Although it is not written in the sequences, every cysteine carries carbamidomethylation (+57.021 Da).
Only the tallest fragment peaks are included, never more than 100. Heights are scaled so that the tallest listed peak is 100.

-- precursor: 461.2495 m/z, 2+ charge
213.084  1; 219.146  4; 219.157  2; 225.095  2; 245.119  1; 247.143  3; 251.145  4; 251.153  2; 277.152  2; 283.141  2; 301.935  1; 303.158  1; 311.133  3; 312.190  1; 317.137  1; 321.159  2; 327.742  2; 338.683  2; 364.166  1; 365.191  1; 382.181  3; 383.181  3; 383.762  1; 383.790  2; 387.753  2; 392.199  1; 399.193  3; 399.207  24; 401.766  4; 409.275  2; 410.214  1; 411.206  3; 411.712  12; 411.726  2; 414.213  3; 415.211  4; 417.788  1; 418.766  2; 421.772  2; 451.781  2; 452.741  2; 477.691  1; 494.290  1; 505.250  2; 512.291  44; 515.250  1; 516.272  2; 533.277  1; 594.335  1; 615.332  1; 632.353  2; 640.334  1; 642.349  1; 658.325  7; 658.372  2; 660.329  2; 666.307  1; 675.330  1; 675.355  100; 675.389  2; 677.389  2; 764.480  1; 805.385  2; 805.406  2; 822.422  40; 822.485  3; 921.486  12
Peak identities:
y5	675.355
y4	512.291
y6	822.422
y3	399.207
y6(2+)	411.712
precursor	921.486
y5-NH3	658.325
a2	219.146
b2	247.143
y3-NH3	382.181
int YLH	414.213
y6-NH3	805.385
precursor-NH3(2+)	452.741
int HS	225.095
int YL	277.152
y2-NH3	245.119
b6-H2O(2+)	365.191
b3-H2O	392.199
Possible peptides:
* VFYLHSR, probability 95%
Modifications: none | Calculated monoisotopic mass: 920.4868 Da | Error: -2.6 ppm | Intensity explained: 75% | Protein match: ATP synthase subunit alpha (atpA, B8H5I2) | Residues: 299-305 | Precursor neutral mass: 920.484 Da | Specificity: one end was not made by the enzyme | Order not fixed by the main ion series: H5-R7

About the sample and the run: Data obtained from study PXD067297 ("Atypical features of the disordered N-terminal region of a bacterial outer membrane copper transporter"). Species sampled: Caulobacter vibrioides NA1000. Experimental condition: strain: NA1000; medium: PYE. The peptides result from digestion with trypsin. Source instrument: timsTOF Pro.